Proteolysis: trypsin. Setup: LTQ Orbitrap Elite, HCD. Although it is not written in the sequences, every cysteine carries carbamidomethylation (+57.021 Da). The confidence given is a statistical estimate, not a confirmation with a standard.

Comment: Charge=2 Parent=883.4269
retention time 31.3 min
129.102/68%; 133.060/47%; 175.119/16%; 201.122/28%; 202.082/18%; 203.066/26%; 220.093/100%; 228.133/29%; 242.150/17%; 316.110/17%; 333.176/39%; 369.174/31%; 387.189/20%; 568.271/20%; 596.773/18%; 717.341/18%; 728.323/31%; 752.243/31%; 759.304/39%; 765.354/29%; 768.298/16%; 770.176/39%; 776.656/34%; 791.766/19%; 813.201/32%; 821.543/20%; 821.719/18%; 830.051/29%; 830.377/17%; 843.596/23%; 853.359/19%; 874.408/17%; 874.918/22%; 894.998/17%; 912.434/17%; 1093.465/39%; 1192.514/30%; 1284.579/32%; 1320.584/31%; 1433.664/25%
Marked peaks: {"y1+": 133.060, "y2-H2O+": 202.082, "y2-NH3+": 203.066, "y2+": 220.093, "b3+": 316.110, "y3+": 333.176, "b8-H2O+": 759.304, "parent-H2O++": 874.408, "parent-NH3++": 874.918, "b11+": 1093.465, "b12+": 1192.514, "b13+": 1320.584, "b14+": 1433.664}
Best candidate: EEGVSSSTSTQVQILSN
Confidence: probable
Error: +0.8 ppm
Bond coverage: 7 of 16
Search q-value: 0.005
Precursor neutral mass: 1764.839 Da
Cleavage: one end was not made by the enzyme